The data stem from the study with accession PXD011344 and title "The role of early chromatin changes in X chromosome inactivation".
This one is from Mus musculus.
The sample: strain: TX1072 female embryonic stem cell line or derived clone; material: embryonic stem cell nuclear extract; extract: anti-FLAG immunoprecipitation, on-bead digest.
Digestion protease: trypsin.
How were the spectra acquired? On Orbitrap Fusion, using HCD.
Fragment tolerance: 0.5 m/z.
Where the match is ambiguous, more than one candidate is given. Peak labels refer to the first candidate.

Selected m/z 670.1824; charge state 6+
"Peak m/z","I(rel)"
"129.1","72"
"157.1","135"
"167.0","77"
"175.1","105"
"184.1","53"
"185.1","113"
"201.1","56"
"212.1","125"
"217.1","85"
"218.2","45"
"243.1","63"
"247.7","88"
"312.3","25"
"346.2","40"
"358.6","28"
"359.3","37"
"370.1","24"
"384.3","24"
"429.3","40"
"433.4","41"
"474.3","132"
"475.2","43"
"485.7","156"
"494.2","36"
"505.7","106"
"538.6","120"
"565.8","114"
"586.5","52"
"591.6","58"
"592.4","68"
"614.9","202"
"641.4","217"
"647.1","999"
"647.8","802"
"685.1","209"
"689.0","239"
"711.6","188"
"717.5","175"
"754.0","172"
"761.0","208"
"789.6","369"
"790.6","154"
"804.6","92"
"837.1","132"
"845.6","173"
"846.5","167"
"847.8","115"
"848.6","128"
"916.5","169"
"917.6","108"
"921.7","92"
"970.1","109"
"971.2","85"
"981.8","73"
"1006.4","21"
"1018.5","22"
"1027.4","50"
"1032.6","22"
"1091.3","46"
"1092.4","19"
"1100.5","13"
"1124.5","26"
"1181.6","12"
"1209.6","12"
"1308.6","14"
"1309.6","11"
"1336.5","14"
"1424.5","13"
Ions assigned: 175.1 y(1) +R, 494.2 y(3) +YR, 247.7 y(3)^2+, 312.3 y(4)^2+ +E, 433.4 y(6)^2+ +LE, 921.7 y(14)^2+, 970.1 y(15)^2+ +P, 717.5 y(17)^3+ +PN, 185.1 b(2) +AI, 1209.6 b(10), 1308.6 b(11) +V, 761.0 b(13)^2+ +IV, 804.6 b(14)^2+ +S, 167.0 b(2)-18, 157.1 a(2) or y(1)-18, 711.6 b(12)^2+ or y(17)-18^3+, 1309.6 b(11) M+1
Ranking:
#1 AIIEKEYQPHVIVSTTGPNPFNTLTDRELEEYRR: very strong
PTMs: none
Chemical formula: C178H279N49O57
Monoisotopic mass: 4015.0439 Da
Precursor error: +1.7 ppm
Share of listed intensity explained: 19%
Bonds covered: 12 of 33
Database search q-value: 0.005
Protein: Alpha-adducin (Add1, Q9QYC0)
Residues: 544-577
Taxon: Mus musculus
Precursor neutral mass: 4015.051 Da
Residues whose order the peaks leave open: A1-I2, I3-H10, I12-V13, T15-G17, P18-N19, F21-E28, L29-E30, Y32-R33